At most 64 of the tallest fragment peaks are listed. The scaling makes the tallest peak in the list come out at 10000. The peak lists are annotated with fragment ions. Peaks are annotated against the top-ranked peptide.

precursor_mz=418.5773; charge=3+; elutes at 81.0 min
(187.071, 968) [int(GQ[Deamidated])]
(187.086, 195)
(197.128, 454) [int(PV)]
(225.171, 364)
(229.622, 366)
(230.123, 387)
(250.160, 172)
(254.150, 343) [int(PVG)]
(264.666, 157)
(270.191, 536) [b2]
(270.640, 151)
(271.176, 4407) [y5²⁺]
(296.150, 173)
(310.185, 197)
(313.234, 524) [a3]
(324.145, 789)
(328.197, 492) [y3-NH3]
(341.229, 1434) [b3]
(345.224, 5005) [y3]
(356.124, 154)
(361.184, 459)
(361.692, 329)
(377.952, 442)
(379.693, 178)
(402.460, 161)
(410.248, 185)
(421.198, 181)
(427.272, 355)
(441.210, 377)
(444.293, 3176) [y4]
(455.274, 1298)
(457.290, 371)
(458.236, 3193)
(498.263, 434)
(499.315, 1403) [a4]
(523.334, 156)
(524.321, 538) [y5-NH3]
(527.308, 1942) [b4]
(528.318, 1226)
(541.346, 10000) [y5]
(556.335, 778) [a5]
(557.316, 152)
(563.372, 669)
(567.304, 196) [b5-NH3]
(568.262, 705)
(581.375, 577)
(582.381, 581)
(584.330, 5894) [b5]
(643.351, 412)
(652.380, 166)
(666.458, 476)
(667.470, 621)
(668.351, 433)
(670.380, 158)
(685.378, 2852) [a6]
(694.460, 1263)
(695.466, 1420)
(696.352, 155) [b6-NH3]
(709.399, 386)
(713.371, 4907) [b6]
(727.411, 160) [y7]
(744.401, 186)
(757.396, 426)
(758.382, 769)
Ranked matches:
1. RLAWGQ[Deamidated]PVGLR (0.99)
Modifications: deamidation on Q6
Molecular formula: C57H92N18O14
Theoretical neutral mass: 1252.7040 Da
Share of listed intensity explained: 68%
Protein: Glutamine--tRNA ligase (QARS1, P47897)
Location: 629-639
Order not fixed by the main ion series: R1-L2, G9-R11

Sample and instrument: Organism: Homo sapiens. Experimental condition: run type: fraction series; material: cell lysate tryptic digest; method: 2D SCX-RP UHPLC-MS/MS, long gradients; fraction: SCX 500 mM salt step. Digested with trypsin. Acquired with HCD fragmentation.